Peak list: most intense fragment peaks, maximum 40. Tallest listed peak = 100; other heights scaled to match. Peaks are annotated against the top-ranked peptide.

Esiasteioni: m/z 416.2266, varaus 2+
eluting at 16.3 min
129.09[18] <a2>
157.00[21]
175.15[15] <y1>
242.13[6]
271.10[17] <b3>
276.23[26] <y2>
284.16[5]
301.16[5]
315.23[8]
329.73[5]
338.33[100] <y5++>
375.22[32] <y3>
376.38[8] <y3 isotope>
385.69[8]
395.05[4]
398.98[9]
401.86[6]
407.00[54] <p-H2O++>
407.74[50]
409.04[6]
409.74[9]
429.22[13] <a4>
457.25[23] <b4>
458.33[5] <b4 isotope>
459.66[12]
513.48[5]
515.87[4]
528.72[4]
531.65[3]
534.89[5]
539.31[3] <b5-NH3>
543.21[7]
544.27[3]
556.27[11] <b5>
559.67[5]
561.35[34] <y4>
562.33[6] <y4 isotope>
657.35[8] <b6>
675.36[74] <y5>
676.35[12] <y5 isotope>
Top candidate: GVNWVTR, probability 0.98
Modifications: none
Formula: C37H58N12O10
Calculated mass: 830.4399 Da
Precursor mass error: -1.5 ppm
Matched intensity: 71%
Bond coverage: 5 of 6
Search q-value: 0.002
From protein: Treble clef zinc finger domain-containing protein (Tb10.61.3110, Q388L7)
Observed mass: 830.439 Da
Order not fixed by the main ion series: G1-V2

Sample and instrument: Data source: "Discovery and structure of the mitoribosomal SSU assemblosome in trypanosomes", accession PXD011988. Origin (species): Trypanosoma brucei brucei TREU927. Sample details: strain: TREU927; material: affinity-purified mitoribosomal small subunit assembly intermediate. The enzyme used for digestion was trypsin. Mass spectrometer used: LTQ Orbitrap Elite. Fragments were measured at unit resolution, so match them within 0.5 m/z.